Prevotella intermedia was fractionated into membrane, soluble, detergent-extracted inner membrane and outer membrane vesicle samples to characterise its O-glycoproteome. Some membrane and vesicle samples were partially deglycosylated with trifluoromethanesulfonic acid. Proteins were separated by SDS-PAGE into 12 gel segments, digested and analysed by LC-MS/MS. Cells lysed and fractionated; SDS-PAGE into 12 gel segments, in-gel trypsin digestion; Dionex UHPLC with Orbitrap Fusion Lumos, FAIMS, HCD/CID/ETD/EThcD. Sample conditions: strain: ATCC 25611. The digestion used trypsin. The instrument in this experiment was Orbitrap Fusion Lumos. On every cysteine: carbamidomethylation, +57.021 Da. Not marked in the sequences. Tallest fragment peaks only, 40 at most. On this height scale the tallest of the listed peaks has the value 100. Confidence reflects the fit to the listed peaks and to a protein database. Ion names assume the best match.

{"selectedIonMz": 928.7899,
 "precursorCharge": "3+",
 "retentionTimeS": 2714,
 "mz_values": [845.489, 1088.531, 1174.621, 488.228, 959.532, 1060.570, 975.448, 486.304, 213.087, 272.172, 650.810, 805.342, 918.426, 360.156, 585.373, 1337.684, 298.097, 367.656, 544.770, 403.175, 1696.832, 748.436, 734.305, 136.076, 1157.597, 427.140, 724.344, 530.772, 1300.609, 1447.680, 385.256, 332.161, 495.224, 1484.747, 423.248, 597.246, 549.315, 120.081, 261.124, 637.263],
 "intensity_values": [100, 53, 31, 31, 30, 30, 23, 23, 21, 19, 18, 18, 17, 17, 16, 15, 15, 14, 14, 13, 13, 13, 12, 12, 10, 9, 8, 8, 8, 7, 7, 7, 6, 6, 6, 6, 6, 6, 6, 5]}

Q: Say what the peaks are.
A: 272.172: y2, 385.256: y3, 486.304: y4, 585.373: y5, 748.436: y6, 845.489: y7, 423.248: y7++, 959.532: y8, 1060.570: y9, 1174.621: y10, 1337.684: y11, 1484.747: y12, 1696.832: y14, 298.097: b2, 427.140: b3, 597.246: b5, 734.305: b6, 367.656: b6++, 805.342: b7, 403.175: b7++, 918.426: b8, 975.448: b9, 488.228: b9++, 1088.531: b10, 544.770: b10++, 1300.609: b12, 650.810: b12++, 1447.680: b13, 724.344: b13++, 1157.597: y10-NH3, 213.087: internal PD, 261.124: internal PY, 360.156: internal PDF, 637.263: internal PDFYN, 120.081: immonium F, 136.076: immonium Y

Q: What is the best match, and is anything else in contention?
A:
- CHELGHALGLPDFYNTNPYVTLPR - 0.99

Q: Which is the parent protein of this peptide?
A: Peptidase M6 (CUB97_03000, A0A2M8M7Z6), residues 324 to 347; number of other genes with the same peptide: 13.